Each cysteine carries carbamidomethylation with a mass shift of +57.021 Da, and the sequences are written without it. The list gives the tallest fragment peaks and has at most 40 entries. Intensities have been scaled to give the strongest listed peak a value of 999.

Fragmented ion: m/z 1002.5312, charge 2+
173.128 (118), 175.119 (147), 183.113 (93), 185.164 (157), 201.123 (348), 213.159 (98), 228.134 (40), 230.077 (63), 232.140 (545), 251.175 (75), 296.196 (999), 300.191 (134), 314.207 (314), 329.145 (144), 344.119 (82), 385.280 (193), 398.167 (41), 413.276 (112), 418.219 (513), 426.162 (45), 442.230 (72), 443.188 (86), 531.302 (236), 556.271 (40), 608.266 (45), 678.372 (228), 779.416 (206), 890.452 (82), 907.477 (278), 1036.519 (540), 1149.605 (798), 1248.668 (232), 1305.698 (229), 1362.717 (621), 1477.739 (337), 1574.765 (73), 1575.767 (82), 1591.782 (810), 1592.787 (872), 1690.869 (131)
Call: LSLVNDGGVIEQTFLWGR (0.99)
Modifications: none
Explained intensity: 95%
Cleavages seen: 16 of 17
Observed mass: 2003.048 Da
Order taken from the database: L1-S2
Peak annotations:
173.128 118 a2
175.119 147 y1
183.113 93 b2-H2O
185.164 157 internal LV-CO
201.123 348 b2
213.159 98 internal LV
228.134 40 unassigned
230.077 63 internal ND
232.140 545 y2
251.175 75 unassigned
296.196 999 b3-H2O
300.191 134 internal SLV
314.207 314 b3
329.145 144 internal VND
344.119 82 internal NDGG
385.280 193 a4
398.167 41 unassigned
413.276 112 b4
418.219 513 y3
426.162 45 unassigned
442.230 72 internal LVND
443.188 86 unassigned
531.302 236 y4
556.271 40 unassigned
608.266 45 unassigned
678.372 228 y5
779.416 206 y6
890.452 82 y7-NH3
907.477 278 y7
1036.519 540 y8
1149.605 798 y9
1248.668 232 y10
1305.698 229 y11
1362.717 621 y12
1477.739 337 y13
1574.765 73 y14-NH3
1575.767 82 y14-NH3 isotope
1591.782 810 y14
1592.787 872 y14 isotope
1690.869 131 unassigned

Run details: The sample was digested using trypsin. The instrument used was Q Exactive HF.